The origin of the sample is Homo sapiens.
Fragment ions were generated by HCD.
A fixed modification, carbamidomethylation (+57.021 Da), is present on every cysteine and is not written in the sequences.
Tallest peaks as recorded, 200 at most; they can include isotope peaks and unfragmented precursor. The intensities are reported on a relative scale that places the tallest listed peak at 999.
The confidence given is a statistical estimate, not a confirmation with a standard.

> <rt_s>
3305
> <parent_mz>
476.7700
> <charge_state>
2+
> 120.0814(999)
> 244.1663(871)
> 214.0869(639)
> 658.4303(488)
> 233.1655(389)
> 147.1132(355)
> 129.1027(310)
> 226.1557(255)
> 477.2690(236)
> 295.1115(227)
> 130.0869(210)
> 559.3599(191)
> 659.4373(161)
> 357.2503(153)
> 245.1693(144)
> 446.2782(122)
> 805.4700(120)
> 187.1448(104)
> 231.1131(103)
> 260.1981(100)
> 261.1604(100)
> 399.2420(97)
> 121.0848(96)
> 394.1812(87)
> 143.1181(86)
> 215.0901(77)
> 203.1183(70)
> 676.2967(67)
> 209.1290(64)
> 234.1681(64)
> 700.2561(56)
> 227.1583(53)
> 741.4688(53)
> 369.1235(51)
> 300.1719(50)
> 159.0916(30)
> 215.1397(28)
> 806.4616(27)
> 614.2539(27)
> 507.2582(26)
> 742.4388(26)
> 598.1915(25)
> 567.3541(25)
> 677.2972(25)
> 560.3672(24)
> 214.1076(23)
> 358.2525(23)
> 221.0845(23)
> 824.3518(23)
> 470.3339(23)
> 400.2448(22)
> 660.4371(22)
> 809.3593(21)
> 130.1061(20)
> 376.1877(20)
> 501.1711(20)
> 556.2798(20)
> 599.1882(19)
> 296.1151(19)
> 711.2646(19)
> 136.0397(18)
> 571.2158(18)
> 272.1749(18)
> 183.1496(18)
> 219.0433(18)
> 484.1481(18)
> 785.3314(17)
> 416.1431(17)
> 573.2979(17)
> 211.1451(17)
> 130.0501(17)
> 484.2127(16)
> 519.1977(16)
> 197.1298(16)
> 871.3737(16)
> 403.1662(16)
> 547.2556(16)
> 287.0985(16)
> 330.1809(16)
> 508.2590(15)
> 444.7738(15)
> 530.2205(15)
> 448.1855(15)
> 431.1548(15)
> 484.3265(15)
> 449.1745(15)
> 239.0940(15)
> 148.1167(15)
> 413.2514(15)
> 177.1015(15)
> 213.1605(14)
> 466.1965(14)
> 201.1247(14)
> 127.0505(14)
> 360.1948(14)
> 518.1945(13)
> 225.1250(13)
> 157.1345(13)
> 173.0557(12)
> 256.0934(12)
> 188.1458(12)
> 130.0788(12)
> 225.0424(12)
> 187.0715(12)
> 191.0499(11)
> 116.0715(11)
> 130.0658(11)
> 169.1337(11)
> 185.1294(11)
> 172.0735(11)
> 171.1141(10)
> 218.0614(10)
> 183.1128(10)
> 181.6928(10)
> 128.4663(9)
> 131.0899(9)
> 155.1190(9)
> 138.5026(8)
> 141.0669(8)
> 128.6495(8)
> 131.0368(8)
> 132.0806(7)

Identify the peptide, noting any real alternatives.
FM[Oxidation]VLWLK
How sure: 99%

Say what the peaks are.
ion	m/z
y1 +K	147.1132
y2 +L	260.1981
y3 +W	446.2782
y4 +L	559.3599
y5 +V	658.4303
y6 +M[Oxidation]	805.4700
b2 +FM[Oxidation]	295.1115
b3 +V	394.1812
b4 +L	507.2582
y1-18	129.1027
y1-17	130.0869
y6-64	741.4688
b2-64	231.1131
b3-64	330.1809
p-64(2+)	444.7738
internal-M[Oxidation]VL	360.1948
internal-VLW	399.2420
Imm-F	120.0814
Imm-W	159.0916
Imm-F 13C	121.0848
y1-17 13C	131.0899
y1 13C	148.1167
b2 13C	296.1151
internal-VLW 13C	400.2448
b4 13C	508.2590
y4 13C	560.3672
y5 13C	659.4373
y5 13C2	660.4371

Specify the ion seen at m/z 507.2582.
The signal at m/z 507.2582 corresponds to b4, namely the first 4 residues (FMVL), charge 1+.

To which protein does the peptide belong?
Chloride intracellular channel protein 1 (CLIC1, O00299), residues 31 to 37.